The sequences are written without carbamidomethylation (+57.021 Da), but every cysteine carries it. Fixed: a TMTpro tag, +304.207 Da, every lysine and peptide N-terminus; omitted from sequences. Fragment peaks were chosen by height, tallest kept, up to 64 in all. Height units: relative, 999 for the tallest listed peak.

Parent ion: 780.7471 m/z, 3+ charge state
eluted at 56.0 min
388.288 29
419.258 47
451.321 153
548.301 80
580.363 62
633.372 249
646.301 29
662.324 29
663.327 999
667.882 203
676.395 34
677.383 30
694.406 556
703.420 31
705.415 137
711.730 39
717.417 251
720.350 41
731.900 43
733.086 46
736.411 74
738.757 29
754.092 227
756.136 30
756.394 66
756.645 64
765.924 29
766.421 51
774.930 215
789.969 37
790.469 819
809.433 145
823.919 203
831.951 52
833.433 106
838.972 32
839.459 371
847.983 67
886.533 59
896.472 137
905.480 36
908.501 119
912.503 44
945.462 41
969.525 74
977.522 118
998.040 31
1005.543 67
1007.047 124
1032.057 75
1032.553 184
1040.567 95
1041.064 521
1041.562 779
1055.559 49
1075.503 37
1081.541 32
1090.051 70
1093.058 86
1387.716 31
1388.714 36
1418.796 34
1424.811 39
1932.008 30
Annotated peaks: 419.258: b(1)+, 451.321: y(1)+, 548.301: b(2)+, 580.363: y(2)+, 633.372: b(6)++, 646.301: b(3)-NH3+, 663.327: b(3)+, 667.882: b(7)-H3PO4++, 676.395: y(3)-H2O+, 677.383: y(3)-NH3+, 694.406: y(3)+, 705.415: y(7)-H3PO4++, 717.417: b(8)-H3PO4++, 720.350: b(4)+, 774.930: b(9)-H3PO4++, 790.469: y(9)-H3PO4++, 809.433: y(4)+, 823.919: b(9)++, 831.951: b(10)-H3PO4++, 833.433: b(5)+, 839.459: y(9)++, 847.983: y(10)-H3PO4++, 896.472: b(11)-H3PO4++, 908.501: y(5)+, 912.503: y(11)-H3PO4++, 945.462: b(11)++, 977.522: y(6)-H3PO4+, 1075.503: y(6)+
Best match: NEDGIKS[+79.9663]VDNEK
Confidence: confident, 99%
Alternatives: none
Mods: phosphorylation on S7; Molecular formula: C78[13C]21H166N19[15N]6O36P; Monoisotopic mass: 2339.2192 Da; Mass error: +0.1 ppm; Bonds covered: 11 of 11; From protein: Flap endonuclease 1 (FEN1, Q7K734); Position in protein: 425-436; Organism: Plasmodium falciparum; Precursor neutral mass: 2339.219 Da; Order taken from the database: none

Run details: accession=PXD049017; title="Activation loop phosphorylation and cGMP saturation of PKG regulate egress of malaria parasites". The sample was sourced from Plasmodium falciparum 3D7. The sample: strain: 3D7; material: schizonts; treatment: compound 2 for 2 h then washout for 15 min; extract: phosphopeptides (SMOAC TiO2 and Fe-NTA), high pH reversed-phase fraction; tmt mix: PKG-GFP control, pkg T695A and pkg T695E lines (rapamycin treated), 3 biological x 2 technical replicates; fraction: 4. The proteins underwent trypsin digestion. Setup: Orbitrap Eclipse, CID.